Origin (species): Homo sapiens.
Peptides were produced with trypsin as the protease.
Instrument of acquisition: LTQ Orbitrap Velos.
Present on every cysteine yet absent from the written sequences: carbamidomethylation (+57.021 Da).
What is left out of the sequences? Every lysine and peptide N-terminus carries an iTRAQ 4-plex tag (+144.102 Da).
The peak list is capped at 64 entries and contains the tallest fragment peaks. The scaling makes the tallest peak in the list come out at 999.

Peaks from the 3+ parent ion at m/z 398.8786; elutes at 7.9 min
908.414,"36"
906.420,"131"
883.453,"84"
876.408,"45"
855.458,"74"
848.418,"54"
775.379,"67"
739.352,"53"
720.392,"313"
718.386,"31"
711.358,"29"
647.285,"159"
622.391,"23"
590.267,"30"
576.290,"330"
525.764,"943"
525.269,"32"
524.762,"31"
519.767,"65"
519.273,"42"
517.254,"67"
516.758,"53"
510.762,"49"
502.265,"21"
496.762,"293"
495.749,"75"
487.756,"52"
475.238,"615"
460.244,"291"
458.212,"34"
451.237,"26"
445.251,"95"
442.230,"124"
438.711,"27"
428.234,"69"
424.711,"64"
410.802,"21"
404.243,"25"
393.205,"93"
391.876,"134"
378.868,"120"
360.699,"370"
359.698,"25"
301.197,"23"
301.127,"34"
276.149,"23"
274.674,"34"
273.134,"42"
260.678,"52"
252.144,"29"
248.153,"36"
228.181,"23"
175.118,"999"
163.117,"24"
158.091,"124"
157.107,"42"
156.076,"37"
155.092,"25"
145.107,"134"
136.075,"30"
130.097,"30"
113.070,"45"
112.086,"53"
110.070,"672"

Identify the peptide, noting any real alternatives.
{"MKGDYHR": "99%"}

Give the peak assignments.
[(175.118, "y1"), (475.238, "y3"), (590.267, "y4"), (647.285, "y5"), (460.244, "y6(2+)"), (276.149, "b1"), (274.674, "b2(2+)"), (720.392, "b4"), (360.699, "b4(2+)"), (883.453, "b5"), (442.230, "b5(2+)"), (510.762, "b6(2+)"), (157.107, "y1-H2O"), (158.091, "y1-NH3"), (458.212, "y3-NH3"), (451.237, "y6-H2O(2+)"), (248.153, "a1"), (855.458, "a5"), (393.205, "prec-NH3(3+)"), (273.134, "internal YH-CO"), (301.127, "internal YH"), (445.251, "internal KGD"), (110.070, "imm H"), (112.086, "imm R-NH3"), (136.075, "imm Y"), (145.107, "intact tag")]

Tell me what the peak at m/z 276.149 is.
The ion at m/z 276.149 is b1, corresponding to the first residue (M), charge 1+.

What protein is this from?
14-3-3 protein epsilon (YWHAE, P62258), residues 124 to 130.

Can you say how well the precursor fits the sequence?
By calculation the m/z is 398.8812, which means an error of -6.6 ppm.